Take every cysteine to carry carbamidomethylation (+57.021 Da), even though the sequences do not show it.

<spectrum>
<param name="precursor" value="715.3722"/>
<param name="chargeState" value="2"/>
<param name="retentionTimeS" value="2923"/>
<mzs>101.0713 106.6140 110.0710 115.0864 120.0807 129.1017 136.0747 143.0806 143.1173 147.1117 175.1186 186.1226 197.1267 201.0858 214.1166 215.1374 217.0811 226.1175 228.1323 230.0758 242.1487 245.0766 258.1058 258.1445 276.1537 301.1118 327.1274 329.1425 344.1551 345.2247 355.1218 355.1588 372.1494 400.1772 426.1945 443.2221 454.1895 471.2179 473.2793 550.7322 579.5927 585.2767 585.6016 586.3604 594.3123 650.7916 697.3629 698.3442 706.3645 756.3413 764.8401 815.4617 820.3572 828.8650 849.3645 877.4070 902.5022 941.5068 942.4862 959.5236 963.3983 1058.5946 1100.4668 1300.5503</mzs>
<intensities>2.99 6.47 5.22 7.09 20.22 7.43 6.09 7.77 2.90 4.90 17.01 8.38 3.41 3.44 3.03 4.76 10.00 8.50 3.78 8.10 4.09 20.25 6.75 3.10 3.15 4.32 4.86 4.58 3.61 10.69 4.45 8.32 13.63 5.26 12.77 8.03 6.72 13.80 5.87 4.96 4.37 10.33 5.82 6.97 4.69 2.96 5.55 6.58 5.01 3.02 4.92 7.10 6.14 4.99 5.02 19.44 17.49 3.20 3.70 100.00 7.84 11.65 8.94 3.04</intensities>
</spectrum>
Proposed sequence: AADNVGSTQLQGIR (confident)
Mods: none | Formula: C58H100N20O22 | Calculated mass: 1428.7321 Da | Cleavages seen: 10 of 13 | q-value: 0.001
Peak identities:
m/z 959.5236: y9
m/z 902.5022: y8
m/z 175.1186: y1
m/z 471.2179: b5
m/z 372.1494: b4
m/z 1058.5946: y10
m/z 345.2247: y3
m/z 186.1226: int(NV-CO)
m/z 230.0758: int(DN)
m/z 443.2221: a5
m/z 143.0806: b2
m/z 815.4617: y7
m/z 115.0864: a2
m/z 586.3604: y5
m/z 258.1058: b3
m/z 454.1895: b5-NH3
m/z 473.2793: y4
m/z 706.3645: prec-H2O^2
m/z 329.1425: int(DNV)
m/z 355.1218: b4-NH3
m/z 301.1118: int(ADN)
m/z 242.1487: int(QL)
m/z 942.4862: y9-NH3
m/z 344.1551: a4
m/z 941.5068: y9-H2O
m/z 214.1166: int(NV)
m/z 101.0713: Q immonium

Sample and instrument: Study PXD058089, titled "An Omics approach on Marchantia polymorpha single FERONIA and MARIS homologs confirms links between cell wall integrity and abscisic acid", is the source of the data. This one is from Marchantia polymorpha. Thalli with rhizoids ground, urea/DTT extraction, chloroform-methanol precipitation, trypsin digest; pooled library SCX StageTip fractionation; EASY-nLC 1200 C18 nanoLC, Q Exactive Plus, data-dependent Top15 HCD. Conditions of this sample: run type: fraction series; material: thallus with rhizoids; pooled conditions: Tak-1, Tak-2, Mpfer-1, Mpmri-1; extract: strong cation exchange fractionation; fraction: SCX fraction 5. Digestion protease: trypsin. Recorded with HCD fragmentation (instrument: Q Exactive Plus).